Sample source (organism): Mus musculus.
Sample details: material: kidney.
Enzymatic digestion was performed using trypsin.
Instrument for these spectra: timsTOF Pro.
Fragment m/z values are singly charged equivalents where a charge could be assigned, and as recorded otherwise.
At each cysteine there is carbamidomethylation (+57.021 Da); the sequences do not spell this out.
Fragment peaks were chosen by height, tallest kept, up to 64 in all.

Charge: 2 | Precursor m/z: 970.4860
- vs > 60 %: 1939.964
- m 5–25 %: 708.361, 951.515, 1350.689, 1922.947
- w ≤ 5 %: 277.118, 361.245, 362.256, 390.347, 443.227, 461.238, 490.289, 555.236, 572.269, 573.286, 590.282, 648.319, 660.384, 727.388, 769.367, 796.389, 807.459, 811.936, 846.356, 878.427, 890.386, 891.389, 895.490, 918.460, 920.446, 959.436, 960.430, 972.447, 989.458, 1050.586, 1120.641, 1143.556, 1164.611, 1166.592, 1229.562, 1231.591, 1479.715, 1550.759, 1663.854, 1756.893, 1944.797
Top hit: EFLAEGQDVGSFVAEK(+86.04)K - good
Molecular formula: C87H134N20O30
Calculated monoisotopic mass: 1938.9575 Da
Mass error: -0.0 ppm
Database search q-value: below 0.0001
Source protein: Eukaryotic translation initiation factor 4 gamma 1 (Eif4g1, Q6NZJ6)
Position in protein: 1405-1421
Neutral mass: 1938.957 Da
Order not fixed by the main ion series: E1-F2, G6-D8, G10-S11, V13-A14, K16-K17
Fragment ions: 277.118 b2, 361.245 y2, 443.227 b4-H2O, 461.238 b4, 490.289 y3, 572.269 b5-H2O, 590.282 b5, 660.384 y5, 807.459 y6, 890.386 b8, 891.389 b8 iso1, 951.515 y8, 989.458 b9, 1050.586 y9, 1350.689 y12, 1479.715 y13, 1550.759 y14, 1663.854 y15, 1939.964 prec